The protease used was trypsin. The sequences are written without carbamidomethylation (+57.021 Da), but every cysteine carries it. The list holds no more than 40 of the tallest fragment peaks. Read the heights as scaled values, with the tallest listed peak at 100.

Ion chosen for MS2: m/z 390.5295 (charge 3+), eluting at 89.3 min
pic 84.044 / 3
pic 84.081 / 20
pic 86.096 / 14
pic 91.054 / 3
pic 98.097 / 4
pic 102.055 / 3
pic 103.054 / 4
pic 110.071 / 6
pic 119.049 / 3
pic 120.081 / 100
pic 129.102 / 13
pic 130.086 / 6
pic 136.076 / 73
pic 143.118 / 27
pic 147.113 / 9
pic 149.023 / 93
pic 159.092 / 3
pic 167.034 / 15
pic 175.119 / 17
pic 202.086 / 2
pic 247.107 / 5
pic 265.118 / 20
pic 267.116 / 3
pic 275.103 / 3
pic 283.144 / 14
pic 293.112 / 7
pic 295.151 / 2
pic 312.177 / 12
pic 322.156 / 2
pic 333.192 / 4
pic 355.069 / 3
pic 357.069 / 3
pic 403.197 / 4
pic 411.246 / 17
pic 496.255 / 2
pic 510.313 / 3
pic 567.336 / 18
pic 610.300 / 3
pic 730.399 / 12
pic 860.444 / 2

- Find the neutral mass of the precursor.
  Take the m/z, subtract 1.00728, multiply what remains by 3, and you get 1168.567 Da.

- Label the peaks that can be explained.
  {"y1": 175.119, "y2": 312.177, "y3": 411.246, "y4": 510.313, "y5": 567.336, "y6": 730.399, "y2-NH3": 295.151, "a2": 283.144, "int(YE-CO)": 265.118, "int(YE-H2O)": 275.103, "int(YE)": 293.112, "immonium E-H2O": 84.044, "immonium E": 102.055, "immonium H": 110.071, "immonium F": 120.081, "immonium Y": 136.076}

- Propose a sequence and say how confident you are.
  - FYEYGVVHR, probability 99%

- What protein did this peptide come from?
  Threonine--tRNA ligase (thrS, P56071, Helicobacter pylori), residues 331 to 339.

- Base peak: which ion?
  The signal at m/z 120.081 is annotated immonium F: the immonium ion of phenylalanine.